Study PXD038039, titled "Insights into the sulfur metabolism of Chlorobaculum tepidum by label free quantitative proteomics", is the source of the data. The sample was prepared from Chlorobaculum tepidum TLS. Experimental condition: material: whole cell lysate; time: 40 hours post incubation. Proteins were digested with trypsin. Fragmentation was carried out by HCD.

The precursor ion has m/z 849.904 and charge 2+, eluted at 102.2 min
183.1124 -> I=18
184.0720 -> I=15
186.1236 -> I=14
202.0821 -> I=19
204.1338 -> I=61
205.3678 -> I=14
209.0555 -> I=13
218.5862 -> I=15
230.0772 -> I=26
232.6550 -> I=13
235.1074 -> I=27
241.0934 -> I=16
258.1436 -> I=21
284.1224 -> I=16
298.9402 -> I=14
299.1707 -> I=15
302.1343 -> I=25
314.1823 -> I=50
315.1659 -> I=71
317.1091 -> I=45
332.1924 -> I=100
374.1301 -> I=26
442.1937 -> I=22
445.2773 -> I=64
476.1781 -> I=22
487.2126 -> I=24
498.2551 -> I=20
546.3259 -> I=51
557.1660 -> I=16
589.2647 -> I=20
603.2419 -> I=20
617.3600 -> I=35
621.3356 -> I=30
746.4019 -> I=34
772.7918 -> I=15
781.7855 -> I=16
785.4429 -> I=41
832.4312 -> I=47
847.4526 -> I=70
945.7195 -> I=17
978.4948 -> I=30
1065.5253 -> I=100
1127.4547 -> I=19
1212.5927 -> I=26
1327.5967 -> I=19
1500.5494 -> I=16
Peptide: IGSNDFSMTEATIQGK
Confidence: high, 99%
Theoretical neutral mass: 1697.7931 Da
Explained intensity: 68%
Backbone bonds with an ion: 11 of 15
Organism: Chlorobaculum tepidum
Marked peaks:
204.1338 → y2
332.1924 → y3
445.2773 → y4
546.3259 → y5
617.3600 → y6
746.4019 → y7
847.4526 → y8
978.4948 → y9
1065.5253 → y10
1212.5927 → y11
258.1436 → b3
487.2126 → b5
186.1236 → y2-H2O
314.1823 → y3-H2O
315.1659 → y3-NH3
184.0720 → int(SN-H2O)
202.0821 → int(SN)
230.0772 → int(ND)
235.1074 → int(FS)
284.1224 → int(TEA-H2O)
299.1707 → int(IQG)
302.1343 → int(TEA)
317.1091 → int(SND)
374.1301 → int(GSND)